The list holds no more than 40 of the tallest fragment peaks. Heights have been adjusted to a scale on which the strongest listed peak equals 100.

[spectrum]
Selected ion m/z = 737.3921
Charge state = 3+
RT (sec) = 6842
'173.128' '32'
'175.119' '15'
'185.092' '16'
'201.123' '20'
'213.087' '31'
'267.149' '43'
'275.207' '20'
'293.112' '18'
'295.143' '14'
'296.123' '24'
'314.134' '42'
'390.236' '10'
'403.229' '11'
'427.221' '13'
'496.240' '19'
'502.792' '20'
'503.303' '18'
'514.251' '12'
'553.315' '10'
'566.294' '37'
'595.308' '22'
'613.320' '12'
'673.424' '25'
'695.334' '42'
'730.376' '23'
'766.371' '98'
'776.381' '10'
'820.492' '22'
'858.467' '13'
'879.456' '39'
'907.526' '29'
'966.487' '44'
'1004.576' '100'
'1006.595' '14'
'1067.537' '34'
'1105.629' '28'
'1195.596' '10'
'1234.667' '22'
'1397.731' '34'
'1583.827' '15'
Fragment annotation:
173.128 → a2+
201.123 → b2+
275.207 → y2+
296.123 → int. PDT-H2O
314.134 → int. PDT
390.236 → y3+
427.221 → int. PDTL
496.240 → b5-H2O+
502.792 → y9++
514.251 → b5+
553.315 → y10++
613.320 → int. PDTLSV
673.424 → y6+
820.492 → y7+
907.526 → y8+
1004.576 → y9+
1105.629 → y10+
1234.667 → y11+
1397.731 → y12+
1583.827 → y14+
Candidates:
* ISPDTLSVYETPSFGLLDKK, 0.99
Formula: C101H160N22O33
Monoisotopic mass: 2209.1518 Da
Mass error: +1.2 ppm
Intensity explained: 48%
Bonds covered: 12 of 19
Precursor neutral mass: 2209.154 Da

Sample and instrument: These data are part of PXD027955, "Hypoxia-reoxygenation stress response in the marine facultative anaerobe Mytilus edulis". Taxon: Mytilus edulis. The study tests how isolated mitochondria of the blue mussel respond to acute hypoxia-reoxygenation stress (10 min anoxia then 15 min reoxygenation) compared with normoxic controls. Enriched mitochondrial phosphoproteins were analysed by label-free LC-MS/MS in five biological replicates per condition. Sample details: material: digestive gland mitochondria; extract: phosphoprotein enrichment; treatment: normoxic control. Digestion: trypsin. MS used: Q Exactive.